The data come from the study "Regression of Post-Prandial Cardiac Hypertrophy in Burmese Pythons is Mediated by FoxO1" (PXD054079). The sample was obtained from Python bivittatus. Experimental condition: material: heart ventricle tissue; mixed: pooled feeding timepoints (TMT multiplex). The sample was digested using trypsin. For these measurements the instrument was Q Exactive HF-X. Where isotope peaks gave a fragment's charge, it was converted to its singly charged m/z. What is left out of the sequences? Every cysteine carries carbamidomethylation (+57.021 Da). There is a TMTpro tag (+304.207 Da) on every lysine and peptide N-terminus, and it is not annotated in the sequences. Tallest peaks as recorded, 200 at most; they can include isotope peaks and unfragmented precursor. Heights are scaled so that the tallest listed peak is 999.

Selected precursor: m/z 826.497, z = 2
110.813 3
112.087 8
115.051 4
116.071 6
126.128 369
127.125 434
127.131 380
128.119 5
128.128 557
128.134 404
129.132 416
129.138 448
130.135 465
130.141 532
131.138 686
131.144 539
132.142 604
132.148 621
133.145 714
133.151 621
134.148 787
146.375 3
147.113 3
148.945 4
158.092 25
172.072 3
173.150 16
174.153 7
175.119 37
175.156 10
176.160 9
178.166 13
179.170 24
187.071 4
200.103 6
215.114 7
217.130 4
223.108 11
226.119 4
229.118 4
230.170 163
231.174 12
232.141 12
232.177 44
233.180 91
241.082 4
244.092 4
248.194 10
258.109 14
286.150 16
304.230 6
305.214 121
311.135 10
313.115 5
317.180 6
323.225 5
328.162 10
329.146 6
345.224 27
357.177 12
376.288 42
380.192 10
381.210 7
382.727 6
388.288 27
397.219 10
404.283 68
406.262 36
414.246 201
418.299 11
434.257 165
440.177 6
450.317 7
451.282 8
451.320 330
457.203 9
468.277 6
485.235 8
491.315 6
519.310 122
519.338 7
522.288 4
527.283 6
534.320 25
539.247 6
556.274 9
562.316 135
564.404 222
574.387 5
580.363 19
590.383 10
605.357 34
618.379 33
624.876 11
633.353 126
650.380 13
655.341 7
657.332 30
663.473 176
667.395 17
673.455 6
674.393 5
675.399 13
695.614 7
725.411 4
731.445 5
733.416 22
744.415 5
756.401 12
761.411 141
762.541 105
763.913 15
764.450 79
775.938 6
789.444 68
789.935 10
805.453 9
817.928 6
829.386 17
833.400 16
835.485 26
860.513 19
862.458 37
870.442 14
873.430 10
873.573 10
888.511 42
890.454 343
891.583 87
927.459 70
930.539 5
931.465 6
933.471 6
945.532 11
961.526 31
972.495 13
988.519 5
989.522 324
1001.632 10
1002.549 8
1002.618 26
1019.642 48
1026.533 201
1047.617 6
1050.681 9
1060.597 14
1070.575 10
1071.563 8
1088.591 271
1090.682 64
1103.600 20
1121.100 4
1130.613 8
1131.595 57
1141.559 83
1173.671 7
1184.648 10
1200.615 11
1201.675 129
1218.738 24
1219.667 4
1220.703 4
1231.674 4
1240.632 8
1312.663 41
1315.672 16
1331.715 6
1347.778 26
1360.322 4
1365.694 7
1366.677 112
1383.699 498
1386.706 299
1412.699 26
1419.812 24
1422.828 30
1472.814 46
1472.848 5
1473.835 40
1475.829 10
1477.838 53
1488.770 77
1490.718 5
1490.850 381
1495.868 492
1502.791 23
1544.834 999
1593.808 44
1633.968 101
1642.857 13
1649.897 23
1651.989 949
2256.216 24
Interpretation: EQAQEVVLK - confident, 99%
Mods: only the fixed ones
Theoretical neutral mass: 1650.9802 Da
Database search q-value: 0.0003
Protein: Actin-related protein 2/3 complex subunit 5 (ARPC5L, A0A9F2KUV4)
Protein positions: 78-86
Identified fragments: {"451.32": "y(1)", "564.40": "y(2)", "663.47": "y(3)", "762.54": "y(4)", "891.58": "y(5)", "1019.64": "y(6)", "1090.68": "y(7)", "1218.74": "y(8)", "434.26": "b(1)", "562.32": "b(2)", "633.35": "b(3)", "761.41": "b(4)", "890.45": "b(5)", "989.52": "b(6)", "1088.59": "b(7)", "1201.68": "b(8)", "873.57": "y(5)-H2O", "1001.63": "y(6)-H2O", "1002.62": "y(6)-NH3", "873.43": "b(5)-NH3", "972.50": "b(6)-NH3", "1070.58": "b(7)-H2O", "1071.56": "b(7)-NH3", "1184.65": "b(8)-NH3", "406.26": "a(1)", "534.32": "a(2)", "605.36": "a(3)", "733.42": "a(4)", "862.46": "a(5)", "961.53": "a(6)", "1060.60": "a(7)", "1651.99": "p", "311.14": "AQE-H2O internal", "328.16": "QAQ internal", "329.15": "AQE internal", "357.18": "QEV internal", "457.20": "QAQE internal", "305.21": "cleaved tag", "126.13": "reporter ion", "127.13": "reporter ion", "127.13": "reporter ion", "128.13": "reporter ion", "128.13": "reporter ion", "129.13": "reporter ion", "129.14": "reporter ion", "130.14": "reporter ion", "130.14": "reporter ion", "131.14": "reporter ion", "131.14": "reporter ion", "132.14": "reporter ion", "132.15": "reporter ion", "133.15": "reporter ion", "133.15": "reporter ion", "134.15": "reporter ion"}